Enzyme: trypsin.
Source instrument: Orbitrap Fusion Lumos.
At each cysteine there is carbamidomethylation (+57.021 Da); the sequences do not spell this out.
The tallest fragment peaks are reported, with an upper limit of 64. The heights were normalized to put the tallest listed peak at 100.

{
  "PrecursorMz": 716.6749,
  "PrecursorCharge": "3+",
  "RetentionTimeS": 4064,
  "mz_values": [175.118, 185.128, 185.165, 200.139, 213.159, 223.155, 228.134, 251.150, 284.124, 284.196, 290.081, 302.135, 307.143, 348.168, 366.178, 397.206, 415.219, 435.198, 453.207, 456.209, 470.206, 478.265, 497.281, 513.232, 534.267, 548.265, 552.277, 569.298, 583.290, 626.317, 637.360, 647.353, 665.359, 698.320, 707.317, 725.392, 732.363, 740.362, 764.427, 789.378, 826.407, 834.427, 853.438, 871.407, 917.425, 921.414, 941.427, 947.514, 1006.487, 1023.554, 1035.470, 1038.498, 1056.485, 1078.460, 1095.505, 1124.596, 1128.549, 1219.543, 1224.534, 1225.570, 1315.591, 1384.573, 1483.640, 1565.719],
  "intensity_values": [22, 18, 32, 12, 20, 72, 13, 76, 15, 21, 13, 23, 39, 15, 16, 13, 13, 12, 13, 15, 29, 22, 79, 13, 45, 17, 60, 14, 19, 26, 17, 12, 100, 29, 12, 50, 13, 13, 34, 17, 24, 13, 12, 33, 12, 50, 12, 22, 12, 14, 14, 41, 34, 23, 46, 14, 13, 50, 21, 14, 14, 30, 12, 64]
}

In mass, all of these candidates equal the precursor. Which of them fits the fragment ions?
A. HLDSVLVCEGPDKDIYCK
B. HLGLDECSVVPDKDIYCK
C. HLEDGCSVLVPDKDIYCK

Choice A, HLDSVLVCEGPDKDIYCK. Matched b and y ions stand at 19 for A, 9 for B and 9 for C.

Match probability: 0.99
Ions assigned:
- internal VL-CO, 185.165
- internal VL, 213.159
- a2, 223.155
- b2, 251.150
- internal EGP, 284.124
- internal CE, 290.081
- internal DSV, 302.135
- y2, 307.143
- b3-H2O, 348.168
- b3, 366.178
- internal LDSV, 415.219
- b4-H2O, 435.198
- b4, 453.207
- internal PDKD, 456.209
- y3, 470.206
- b5-H2O, 534.267
- y9^2+, 548.265
- b5, 552.277
- y4, 583.290
- a6, 637.360
- b6-H2O, 647.353
- b6, 665.359
- y5, 698.320
- b7, 764.427
- y6, 826.407
- y7, 941.427
- y8, 1038.498
- y9, 1095.505
- y10, 1224.534
- y11, 1384.573
- y12, 1483.640
- b14, 1565.719